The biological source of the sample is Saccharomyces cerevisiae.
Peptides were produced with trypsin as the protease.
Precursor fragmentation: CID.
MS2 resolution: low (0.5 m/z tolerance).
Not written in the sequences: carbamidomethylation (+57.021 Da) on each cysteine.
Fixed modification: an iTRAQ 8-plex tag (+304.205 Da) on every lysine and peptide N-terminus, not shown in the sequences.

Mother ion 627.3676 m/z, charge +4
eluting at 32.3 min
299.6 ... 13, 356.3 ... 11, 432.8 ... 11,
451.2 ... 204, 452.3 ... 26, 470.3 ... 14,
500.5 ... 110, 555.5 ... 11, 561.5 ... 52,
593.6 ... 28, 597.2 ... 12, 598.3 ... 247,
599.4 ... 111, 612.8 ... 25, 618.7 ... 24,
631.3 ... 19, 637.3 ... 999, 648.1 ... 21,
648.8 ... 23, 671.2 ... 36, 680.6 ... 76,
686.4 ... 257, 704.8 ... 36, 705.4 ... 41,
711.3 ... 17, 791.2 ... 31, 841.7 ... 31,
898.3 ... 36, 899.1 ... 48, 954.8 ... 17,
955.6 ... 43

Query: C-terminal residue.
Lysine (K)

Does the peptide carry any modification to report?
No reportable modification.

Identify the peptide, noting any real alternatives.
DFKPQALGDTNLFK [high, 99%]

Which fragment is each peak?
637.3 = b_12^3+, 598.3 = y_2, 451.2 = y_1, 599.4 = y_2 13C, 500.5 = b_3^2+, 704.8 = b_7^2+, 898.3 = b_11^2+, 791.2 = b_9^2+, 841.7 = b_10^2+, 452.3 = y_1 13C, 612.8 = b_5^2+

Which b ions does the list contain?
b3, b5, b7, b9, b10, b11 and b12.